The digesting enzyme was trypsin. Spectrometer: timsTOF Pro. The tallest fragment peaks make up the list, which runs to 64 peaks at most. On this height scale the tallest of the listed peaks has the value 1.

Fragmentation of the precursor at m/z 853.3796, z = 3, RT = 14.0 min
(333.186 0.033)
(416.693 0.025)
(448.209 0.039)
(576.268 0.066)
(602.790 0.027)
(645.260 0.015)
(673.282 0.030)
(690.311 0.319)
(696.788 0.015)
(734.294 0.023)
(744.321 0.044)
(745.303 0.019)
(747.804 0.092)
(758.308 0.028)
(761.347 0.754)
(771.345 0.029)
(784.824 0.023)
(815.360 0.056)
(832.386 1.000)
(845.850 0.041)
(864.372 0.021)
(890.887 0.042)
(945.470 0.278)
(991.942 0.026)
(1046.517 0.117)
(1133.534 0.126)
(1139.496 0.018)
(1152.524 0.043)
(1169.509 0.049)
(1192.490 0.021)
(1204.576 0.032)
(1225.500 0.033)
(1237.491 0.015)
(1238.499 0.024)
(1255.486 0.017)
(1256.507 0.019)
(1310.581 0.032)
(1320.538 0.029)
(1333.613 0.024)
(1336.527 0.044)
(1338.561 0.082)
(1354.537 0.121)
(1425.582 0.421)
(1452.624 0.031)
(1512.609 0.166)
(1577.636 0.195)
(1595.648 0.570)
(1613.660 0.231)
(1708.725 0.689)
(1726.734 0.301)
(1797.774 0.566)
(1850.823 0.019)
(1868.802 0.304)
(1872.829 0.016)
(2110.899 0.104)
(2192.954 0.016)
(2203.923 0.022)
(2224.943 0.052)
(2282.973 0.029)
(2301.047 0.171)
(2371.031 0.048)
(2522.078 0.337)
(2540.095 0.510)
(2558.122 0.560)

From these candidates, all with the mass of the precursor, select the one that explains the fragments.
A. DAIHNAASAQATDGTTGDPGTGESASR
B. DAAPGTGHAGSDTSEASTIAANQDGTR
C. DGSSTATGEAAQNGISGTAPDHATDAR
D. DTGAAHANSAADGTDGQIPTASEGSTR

Answer: B
Matches (b and y ions) = 2 for A, 26 for B, 0 for C and 1 for D.

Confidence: 99%
Assignments:
m/z 333.186: y3
m/z 416.693: y8 2+
m/z 448.209: y4
m/z 576.268: y5
m/z 602.790: y12 2+
m/z 673.282: y6-NH3
m/z 690.311: y6
m/z 744.321: y7-NH3
m/z 747.804: b17-H2O 2+
m/z 761.347: y7
m/z 815.360: y8-NH3
m/z 832.386: y8
m/z 890.887: y18 2+
m/z 945.470: y9
m/z 991.942: b22 2+
m/z 1046.517: y10
m/z 1133.534: y11
m/z 1192.490: b26 2+
m/z 1204.576: y12
m/z 1225.500: b14
m/z 1333.613: y13
m/z 1336.527: b15-H2O
m/z 1354.537: b15
m/z 1425.582: b16
m/z 1512.609: b17
m/z 1595.648: b18-H2O
m/z 1613.660: b18
m/z 1708.725: b19-H2O
m/z 1726.734: b19
m/z 1797.774: b20
m/z 1850.823: b21-H2O
m/z 1868.802: b21
m/z 2110.899: b23
m/z 2203.923: y23
m/z 2282.973: b25
m/z 2301.047: y24
m/z 2558.122: p